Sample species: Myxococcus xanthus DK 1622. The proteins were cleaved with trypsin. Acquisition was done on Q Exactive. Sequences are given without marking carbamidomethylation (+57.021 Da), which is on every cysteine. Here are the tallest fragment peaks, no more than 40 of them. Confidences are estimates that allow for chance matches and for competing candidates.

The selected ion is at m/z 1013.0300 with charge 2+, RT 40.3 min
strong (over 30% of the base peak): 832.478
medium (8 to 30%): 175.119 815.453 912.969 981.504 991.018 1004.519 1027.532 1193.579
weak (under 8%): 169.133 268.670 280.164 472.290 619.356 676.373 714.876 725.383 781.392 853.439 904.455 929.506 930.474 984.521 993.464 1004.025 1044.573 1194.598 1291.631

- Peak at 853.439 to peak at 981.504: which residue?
  A residue mass of 128.059, that of glutamine (Q), matches the observed gap of 128.065.

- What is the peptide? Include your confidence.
  VTPVAEQQQPDGRFPTVR
Match confidence: high, 99%

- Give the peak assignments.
  175.119 is y1; 280.164 is b3-H2O; 472.290 is y4; 619.356 is y5; 714.876 is y12++; 725.383 is b7; 815.453 is y7-NH3; 832.478 is y7; 853.439 is b8; 904.455 is y16-NH3++; 912.969 is y16++; 929.506 is y8-H2O; 930.474 is y8-NH3; 981.504 is b9; 1004.025 is precursor-H2O++; 1004.519 is precursor-NH3++; 1027.532 is y9-NH3; 1044.573 is y9; 1193.579 is b11

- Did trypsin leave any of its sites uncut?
  1, namely after R13.